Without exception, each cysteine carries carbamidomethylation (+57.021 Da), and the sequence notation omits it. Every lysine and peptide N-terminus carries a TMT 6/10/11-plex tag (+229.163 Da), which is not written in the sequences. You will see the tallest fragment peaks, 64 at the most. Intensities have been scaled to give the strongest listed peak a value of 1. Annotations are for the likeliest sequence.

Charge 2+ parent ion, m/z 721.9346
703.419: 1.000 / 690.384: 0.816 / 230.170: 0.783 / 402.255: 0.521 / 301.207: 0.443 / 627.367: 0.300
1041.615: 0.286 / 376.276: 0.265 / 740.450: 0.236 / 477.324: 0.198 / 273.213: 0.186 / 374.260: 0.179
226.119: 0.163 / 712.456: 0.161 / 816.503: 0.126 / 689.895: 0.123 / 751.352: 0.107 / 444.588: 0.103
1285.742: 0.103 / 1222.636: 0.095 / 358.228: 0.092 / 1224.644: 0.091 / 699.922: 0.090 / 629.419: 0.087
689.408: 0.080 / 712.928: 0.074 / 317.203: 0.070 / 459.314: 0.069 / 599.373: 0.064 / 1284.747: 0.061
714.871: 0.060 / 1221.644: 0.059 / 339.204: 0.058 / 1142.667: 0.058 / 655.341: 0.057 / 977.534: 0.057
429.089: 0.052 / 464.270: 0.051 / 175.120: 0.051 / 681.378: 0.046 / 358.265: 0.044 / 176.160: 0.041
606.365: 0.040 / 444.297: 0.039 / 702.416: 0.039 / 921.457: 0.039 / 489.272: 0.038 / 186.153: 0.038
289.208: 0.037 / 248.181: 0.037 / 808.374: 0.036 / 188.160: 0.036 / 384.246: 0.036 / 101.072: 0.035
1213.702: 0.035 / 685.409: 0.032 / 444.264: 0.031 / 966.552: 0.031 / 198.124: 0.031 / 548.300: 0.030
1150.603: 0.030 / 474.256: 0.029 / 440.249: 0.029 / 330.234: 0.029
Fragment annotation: 376.276 y1 | 477.324 y2 | 606.365 y3 | 703.419 y4 | 816.503 y5 | 1041.615 y7 | 1142.667 y8 | 301.207 b1 | 402.255 b2 | 627.367 b4 | 740.450 b5 | 966.552 b7 | 358.265 y1-H2O | 459.314 y2-H2O | 685.409 y4-H2O | 464.270 y6-NH3++ | 384.246 b2-H2O | 273.213 a1 | 374.260 a2 | 599.373 a4 | 712.456 a5 | 712.928 p-H2O++ | 198.124 internal-PQ-CO | 226.119 internal-PQ | 339.204 internal-PQI | 440.249 internal-TPQI | 101.072 Imm-Q | 230.170 whole tag
Interpretation: ATPQIPETK, 0.99
Calculated monoisotopic mass: 1441.8546 Da; Precursor error: +0.0 ppm; Share of listed intensity explained: 66%; Bonds covered: 7 of 8; Protein match: Myb-binding protein 1A (Mybbp1a, O35821); Protein positions: 488-496; Organism: Rattus norvegicus; Neutral mass: 1441.855 Da

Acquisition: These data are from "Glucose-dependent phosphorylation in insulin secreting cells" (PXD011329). Organism: Rattus norvegicus. Sample details: strain: INS-1E; material: cell lysate; medium: Krebs-Ringer bicarbonate HEPES buffer; multiplexed conditions: high glucose 16.7 mM and low glucose 2.5 mM at 5, 30 and 60 min. Proteins were subjected to digestion with trypsin. The experiment used LTQ Orbitrap Elite as its mass spectrometer.